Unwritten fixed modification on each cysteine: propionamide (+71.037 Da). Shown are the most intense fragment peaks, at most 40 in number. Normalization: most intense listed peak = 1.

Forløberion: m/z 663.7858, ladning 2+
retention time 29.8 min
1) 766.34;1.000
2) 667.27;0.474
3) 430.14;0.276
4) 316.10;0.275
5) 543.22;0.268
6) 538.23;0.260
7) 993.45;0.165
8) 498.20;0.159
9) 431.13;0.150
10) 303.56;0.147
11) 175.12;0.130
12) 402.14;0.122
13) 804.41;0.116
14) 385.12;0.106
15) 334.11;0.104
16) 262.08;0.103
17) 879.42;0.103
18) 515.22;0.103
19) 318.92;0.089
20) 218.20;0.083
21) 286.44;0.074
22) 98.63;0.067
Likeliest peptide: EGM(+15.99)NIVEAM(+31.99)ER
ID confidence: probable, 85%
Mods: oxidation on M3 and dioxidation on M9; Monoisotopic mass: 1325.5592 Da; Precursor error: -1.6 ppm; Intensity explained: 76%; Cleavages seen: 6 of 10; Observed mass: 1325.557 Da; Residues the ladder does not order: E1-M3, A8-E10
Matched peaks: 175.12 is y1; 262.08 is int M(+15.99)N; 316.10 is b3-H2O; 334.11 is b3; 430.14 is b4-H2O; 431.13 is b4-NH3; 538.23 is y4; 543.22 is b5-H2O; 667.27 is y5; 766.34 is y6; 879.42 is y7; 993.45 is y8

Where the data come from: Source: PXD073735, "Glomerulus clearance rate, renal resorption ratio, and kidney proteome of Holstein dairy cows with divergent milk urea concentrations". Sample: Bos taurus. Cleaved with trypsin. The instrument used was Q Exactive HF.